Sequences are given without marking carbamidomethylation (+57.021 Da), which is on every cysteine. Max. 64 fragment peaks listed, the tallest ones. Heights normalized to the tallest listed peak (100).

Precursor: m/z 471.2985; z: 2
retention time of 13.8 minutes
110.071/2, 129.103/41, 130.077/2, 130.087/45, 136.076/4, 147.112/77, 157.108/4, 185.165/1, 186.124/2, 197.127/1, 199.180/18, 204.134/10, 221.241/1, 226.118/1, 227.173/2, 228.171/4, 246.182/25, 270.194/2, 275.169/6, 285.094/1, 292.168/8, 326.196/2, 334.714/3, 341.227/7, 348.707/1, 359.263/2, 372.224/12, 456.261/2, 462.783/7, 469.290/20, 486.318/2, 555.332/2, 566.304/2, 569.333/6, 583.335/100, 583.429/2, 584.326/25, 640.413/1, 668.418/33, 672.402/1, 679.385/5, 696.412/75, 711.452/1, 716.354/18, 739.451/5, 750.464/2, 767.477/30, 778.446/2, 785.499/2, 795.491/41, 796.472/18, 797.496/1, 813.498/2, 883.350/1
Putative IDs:
1) RLAQNLVK: very high
Molecular formula: C41H76N14O11
Mass error: +0.7 ppm
Matched intensity: 73%
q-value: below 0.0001
Neutral mass: 940.582 Da
What each peak is: 583.335 = b5+; 147.112 = y1+; 696.412 = b6+; 130.087 = y1-NH3+; 795.491 = b7+; 129.103 = y1-H2O+; 668.418 = a6+; 246.182 = y2+; 469.290 = b4+; 292.168 = b5++; 462.783 = prec-NH3++; 341.227 = b3+; 679.385 = b6-NH3+; 228.171 = y2-H2O+; 566.304 = b5-NH3+; 270.194 = b2+; 555.332 = a5+; 359.263 = y3+; 785.499 = y7+; 778.446 = b7-NH3+; 672.402 = y6+; 348.707 = b6++

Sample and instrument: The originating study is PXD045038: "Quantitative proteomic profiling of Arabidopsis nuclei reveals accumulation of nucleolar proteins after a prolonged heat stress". The sample was taken from Arabidopsis thaliana. Experimental condition: strain: Col-0; material: seedling nuclei; time: 15-day-old seedlings; medium: MS medium with 1% sucrose; extract: nuclear protein extract. Proteins were proteolysed with trypsin. Data acquired on Q Exactive Plus.